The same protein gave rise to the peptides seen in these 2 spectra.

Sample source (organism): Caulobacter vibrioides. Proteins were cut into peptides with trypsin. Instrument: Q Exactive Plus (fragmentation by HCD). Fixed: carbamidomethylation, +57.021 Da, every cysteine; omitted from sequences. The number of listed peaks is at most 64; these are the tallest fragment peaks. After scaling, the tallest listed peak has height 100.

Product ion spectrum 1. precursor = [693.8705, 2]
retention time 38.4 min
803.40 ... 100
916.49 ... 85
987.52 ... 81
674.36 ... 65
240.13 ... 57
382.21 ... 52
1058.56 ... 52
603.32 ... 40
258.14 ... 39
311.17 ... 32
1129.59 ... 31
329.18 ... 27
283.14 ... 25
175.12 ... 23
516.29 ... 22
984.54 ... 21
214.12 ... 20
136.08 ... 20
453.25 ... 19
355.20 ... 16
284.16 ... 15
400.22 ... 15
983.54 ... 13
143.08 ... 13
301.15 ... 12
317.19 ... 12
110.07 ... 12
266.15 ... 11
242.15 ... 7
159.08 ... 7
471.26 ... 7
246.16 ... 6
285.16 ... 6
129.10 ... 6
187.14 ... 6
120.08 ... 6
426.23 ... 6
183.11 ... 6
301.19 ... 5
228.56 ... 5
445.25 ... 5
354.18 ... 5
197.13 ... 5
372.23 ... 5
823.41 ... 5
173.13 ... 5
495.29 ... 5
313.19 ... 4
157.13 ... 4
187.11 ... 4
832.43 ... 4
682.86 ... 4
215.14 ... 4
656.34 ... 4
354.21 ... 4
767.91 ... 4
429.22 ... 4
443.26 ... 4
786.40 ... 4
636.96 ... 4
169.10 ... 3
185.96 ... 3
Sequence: ASVAAALEASAQAAR
Confidence: confident, 99%
Other possibilities: -
Fragment assignments: 175.12 -> y1+, 246.16 -> y2+, 317.19 -> y3+, 445.25 -> y4+, 516.29 -> y5+, 603.32 -> y6+, 674.36 -> y7+, 803.40 -> y8+, 916.49 -> y9+, 987.52 -> y10+, 1058.56 -> y11+, 1129.59 -> y12+, 159.08 -> b2+, 258.14 -> b3+, 329.18 -> b4+, 400.22 -> b5+, 471.26 -> b6+, 656.34 -> y7-H2O+, 240.13 -> b3-H2O+, 311.17 -> b4-H2O+, 382.21 -> b5-H2O+, 453.25 -> b6-H2O+, 301.19 -> a4+, 372.23 -> a5+, 443.26 -> a6+, 143.08 -> internal AA, 169.10 -> internal SV-H2O, 187.11 -> internal SV, 214.12 -> internal AAA, 242.15 -> internal VAA, 313.19 -> internal VAAA

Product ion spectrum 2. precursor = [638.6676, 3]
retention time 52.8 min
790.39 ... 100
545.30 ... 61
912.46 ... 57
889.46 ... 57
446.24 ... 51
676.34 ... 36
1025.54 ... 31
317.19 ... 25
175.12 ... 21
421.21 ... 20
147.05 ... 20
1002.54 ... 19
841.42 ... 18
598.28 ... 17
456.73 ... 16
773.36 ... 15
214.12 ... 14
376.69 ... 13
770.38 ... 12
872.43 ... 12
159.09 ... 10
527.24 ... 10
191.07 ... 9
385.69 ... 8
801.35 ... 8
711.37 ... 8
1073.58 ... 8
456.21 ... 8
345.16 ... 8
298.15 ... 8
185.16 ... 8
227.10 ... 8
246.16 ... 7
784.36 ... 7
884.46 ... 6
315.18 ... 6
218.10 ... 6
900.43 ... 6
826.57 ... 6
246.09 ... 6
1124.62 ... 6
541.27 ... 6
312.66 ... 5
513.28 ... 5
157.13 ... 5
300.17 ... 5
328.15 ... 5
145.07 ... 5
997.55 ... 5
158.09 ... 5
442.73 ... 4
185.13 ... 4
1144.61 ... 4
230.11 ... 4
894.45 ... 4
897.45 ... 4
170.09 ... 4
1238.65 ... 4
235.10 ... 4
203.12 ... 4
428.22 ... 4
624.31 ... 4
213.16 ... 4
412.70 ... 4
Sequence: KWPETQAAIVNMVEAAR
Confidence: confident, 99%
Other possibilities: -
Fragment assignments: 175.12 -> y1+, 246.16 -> y2+, 317.19 -> y3+, 446.24 -> y4+, 545.30 -> y5+, 676.34 -> y6+, 790.39 -> y7+, 889.46 -> y8+, 1002.54 -> y9+, 1073.58 -> y10+, 1144.61 -> y11+, 315.18 -> b2+, 158.09 -> b2++, 541.27 -> b4+, 770.38 -> b6+, 385.69 -> b6++, 841.42 -> b7+, 421.21 -> b7++, 912.46 -> b8+, 456.73 -> b8++, 1025.54 -> b9+, 513.28 -> b9++, 1124.62 -> b10+, 1238.65 -> b11+, 300.17 -> y3-NH3+, 428.22 -> y4-H2O+, 773.36 -> y7-NH3+, 872.43 -> y8-NH3+, 298.15 -> b2-NH3+, 624.31 -> b5-H2O+, 312.66 -> b5-H2O++, 376.69 -> b6-H2O++, 412.70 -> b7-NH3++, 894.45 -> b8-H2O+, 884.46 -> a8+, 997.55 -> a9+, 157.13 -> internal AI-CO, 185.13 -> internal AI, 185.16 -> internal IV-CO, 213.16 -> internal IV, 214.12 -> internal VN, 218.10 -> internal NM-CO, 227.10 -> internal PE, 230.11 -> internal TQ, 246.09 -> internal NM, 345.16 -> internal VNM, 456.21 -> internal PETQ, 527.24 -> internal PETQA, 598.28 -> internal PETQAA, 159.09 -> W immonium

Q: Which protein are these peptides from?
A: 5-methyltetrahydropteroyltriglutamate--homocysteine methyltransferase (metE, Q9AAW1).

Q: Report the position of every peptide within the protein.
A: ASVAAALEASAQAAR (389-403), KWPETQAAIVNMVEAAR (756-772).

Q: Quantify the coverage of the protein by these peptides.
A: 32 of 777 residues, which is 4%.